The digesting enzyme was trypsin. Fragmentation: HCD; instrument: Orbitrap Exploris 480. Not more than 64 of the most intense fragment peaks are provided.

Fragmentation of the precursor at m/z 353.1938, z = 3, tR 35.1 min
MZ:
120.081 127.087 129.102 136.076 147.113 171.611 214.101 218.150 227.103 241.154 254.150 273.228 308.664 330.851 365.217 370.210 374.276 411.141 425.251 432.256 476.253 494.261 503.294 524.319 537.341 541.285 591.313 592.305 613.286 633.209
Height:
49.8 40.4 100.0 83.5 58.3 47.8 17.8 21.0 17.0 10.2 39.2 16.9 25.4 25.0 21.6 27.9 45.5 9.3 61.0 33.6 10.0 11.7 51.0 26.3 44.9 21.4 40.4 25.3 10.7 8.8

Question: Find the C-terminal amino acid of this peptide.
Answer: Lysine (K)

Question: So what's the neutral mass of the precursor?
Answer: 1056.560 Da, where the mass equals 3 times (m/z − 1.00728).

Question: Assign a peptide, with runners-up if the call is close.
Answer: GKSPPPEFAK - secure

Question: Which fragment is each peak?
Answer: 120.081 -> imm(F); 129.102 -> y1-H2O; 147.113 -> y1; 218.150 -> y2; 365.217 -> y3; 370.210 -> b4; 476.253 -> y4-H2O; 494.261 -> y4; 591.313 -> y5

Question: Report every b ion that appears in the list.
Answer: b4.

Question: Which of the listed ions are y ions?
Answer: y1, y2, y3, y4 and y5.